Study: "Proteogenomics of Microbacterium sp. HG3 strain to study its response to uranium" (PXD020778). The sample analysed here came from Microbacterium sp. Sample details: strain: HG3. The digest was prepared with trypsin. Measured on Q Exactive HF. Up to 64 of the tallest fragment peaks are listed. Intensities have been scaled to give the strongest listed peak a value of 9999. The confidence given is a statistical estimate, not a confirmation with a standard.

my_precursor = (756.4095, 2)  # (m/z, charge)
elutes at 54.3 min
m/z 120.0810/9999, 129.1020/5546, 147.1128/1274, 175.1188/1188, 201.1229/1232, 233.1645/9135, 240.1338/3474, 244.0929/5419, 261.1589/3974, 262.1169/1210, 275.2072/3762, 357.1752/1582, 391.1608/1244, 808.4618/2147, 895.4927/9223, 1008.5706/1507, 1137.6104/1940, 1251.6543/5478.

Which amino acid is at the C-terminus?
K, lysine.

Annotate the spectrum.
* 147.1128 = y1
* 275.2072 = y2
* 808.4618 = y7
* 895.4927 = y8
* 1008.5706 = y9
* 1137.6104 = y10
* 1251.6543 = y11
* 261.1589 = b2
* 129.1020 = y1-18
* 233.1645 = a2
* 201.1229 = internal LS
* 244.0929 = internal NE
* 262.1169 = internal FN
* 357.1752 = internal NEL
* 391.1608 = internal FNE
* 120.0810 = imm. F

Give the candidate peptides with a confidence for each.
LFNELSGYAIEKK - high

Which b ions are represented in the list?
b2.